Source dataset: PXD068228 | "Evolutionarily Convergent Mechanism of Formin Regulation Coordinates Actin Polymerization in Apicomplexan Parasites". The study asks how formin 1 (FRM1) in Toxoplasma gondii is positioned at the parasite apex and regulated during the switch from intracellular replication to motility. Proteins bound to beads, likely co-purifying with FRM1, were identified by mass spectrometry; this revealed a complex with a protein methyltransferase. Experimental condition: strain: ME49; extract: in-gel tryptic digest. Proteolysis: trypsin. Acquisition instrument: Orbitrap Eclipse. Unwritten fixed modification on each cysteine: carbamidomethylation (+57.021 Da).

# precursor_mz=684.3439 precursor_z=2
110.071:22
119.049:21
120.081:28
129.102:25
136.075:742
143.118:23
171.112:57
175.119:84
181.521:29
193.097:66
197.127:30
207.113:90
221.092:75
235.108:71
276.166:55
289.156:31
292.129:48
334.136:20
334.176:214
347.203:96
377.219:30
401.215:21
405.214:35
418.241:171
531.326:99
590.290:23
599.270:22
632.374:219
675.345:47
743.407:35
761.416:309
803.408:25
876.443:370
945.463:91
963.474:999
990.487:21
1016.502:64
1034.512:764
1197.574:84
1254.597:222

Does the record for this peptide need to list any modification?
Negative.

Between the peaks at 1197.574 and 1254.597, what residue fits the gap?
The difference is 57.023, which corresponds to glycine (G), residue mass 57.021.

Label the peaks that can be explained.
175.119 y1; 276.166 y2; 347.203 y3; 418.241 y4; 531.326 y5; 632.374 y6; 761.416 y7; 876.443 y8; 963.474 y9; 1034.512 y10; 1197.574 y11; 1254.597 y12; 171.112 b2; 334.176 b3; 405.214 b4; 401.215 y4-NH3; 743.407 y7-H2O; 945.463 y9-H2O; 1016.502 y10-H2O; 590.290 y11-H2O 2+; 143.118 a2; 377.219 a4; 675.345 parent-H2O 2+; 193.097 int(GY-CO); 207.113 int(YA-CO); 221.092 int(GY); 235.108 int(YA); 292.129 int(GYA); 136.075 imm Y

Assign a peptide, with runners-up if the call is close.
LGYASDETIAATR, probability 99%

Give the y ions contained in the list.
y1, y2, y3, y4, y5, y6, y7, y8, y9, y10, y11 and y12.

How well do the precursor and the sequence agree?
The calculated m/z comes out at 684.3437, for an error of +0.3 ppm.

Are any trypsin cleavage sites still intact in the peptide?
No, none.